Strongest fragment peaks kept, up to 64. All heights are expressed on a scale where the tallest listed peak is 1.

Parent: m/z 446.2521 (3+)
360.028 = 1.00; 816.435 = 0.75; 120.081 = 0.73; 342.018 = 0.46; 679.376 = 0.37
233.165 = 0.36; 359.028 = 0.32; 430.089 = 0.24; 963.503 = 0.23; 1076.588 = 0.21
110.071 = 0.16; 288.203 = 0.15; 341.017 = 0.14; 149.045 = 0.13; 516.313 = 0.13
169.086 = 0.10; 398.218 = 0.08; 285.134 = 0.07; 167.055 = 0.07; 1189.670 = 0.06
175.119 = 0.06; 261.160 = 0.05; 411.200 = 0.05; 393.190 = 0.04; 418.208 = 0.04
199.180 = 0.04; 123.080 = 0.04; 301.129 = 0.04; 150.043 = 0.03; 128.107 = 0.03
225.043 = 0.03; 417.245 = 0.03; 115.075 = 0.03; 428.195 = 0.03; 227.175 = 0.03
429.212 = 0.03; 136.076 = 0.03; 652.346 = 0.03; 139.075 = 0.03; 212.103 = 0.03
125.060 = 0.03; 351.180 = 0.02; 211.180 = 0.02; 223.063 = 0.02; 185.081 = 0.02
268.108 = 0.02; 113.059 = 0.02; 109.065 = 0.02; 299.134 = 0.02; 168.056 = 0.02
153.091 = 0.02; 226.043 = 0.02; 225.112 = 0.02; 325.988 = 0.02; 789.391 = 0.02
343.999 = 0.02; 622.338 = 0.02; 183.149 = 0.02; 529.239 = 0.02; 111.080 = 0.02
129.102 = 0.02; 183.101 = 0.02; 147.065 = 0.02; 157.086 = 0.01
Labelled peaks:
110.07	imm. H
120.08	imm. F
136.08	imm. Y
175.12	y1
199.18	internal IL-CO
227.18	internal IL
233.17	a2
261.16	b2
285.13	internal FH
288.20	y2
301.13	internal HY
398.22	internal LFH
417.25	y3
516.31	y4
529.24	internal HYVE
679.38	y5
816.44	y6
963.50	y7
1076.59	y8
1189.67	y9
Sequence: FILFHYVEIR (99%)
Modifications: none; Precursor mass error: +0.4 ppm; Cleavage: one end was not made by the enzyme

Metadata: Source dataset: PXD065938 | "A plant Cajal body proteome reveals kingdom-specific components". The biological source of the sample is Nicotiana benthamiana. Proteolysis: trypsin. Fragments with a clear isotope pattern were recalculated as singly charged ions.